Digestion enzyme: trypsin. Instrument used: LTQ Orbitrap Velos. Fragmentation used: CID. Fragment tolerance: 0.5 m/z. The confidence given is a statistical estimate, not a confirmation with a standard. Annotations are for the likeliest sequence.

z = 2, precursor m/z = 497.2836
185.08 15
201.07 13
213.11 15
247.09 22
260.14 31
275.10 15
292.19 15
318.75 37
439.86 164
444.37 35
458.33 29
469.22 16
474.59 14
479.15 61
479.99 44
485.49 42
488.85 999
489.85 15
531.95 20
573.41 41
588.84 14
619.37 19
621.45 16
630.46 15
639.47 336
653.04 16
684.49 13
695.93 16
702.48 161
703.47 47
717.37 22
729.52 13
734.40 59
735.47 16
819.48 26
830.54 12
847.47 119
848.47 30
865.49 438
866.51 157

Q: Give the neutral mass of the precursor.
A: 992.553 Da, where the mass equals 2 times (m/z − 1.00728).

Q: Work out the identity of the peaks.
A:
- 260.14: y2
- 444.37: y4
- 573.41: y5
- 702.48: y6
- 703.47: y6+i
- 717.37: b6-NH3
- 734.40: b6
- 735.47: b6+i
- 819.48: a7
- 847.47: b7
- 865.49: y7
- 866.51: y7+i

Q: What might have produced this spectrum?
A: KYEEAILK - high, 99%

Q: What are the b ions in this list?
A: b6 and b7.

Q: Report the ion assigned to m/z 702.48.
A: You are looking at y6 at m/z 702.48, which corresponds to the last 6 residues (EEAILK), charge 1+.

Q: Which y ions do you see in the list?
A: y2, y4, y5, y6 and y7.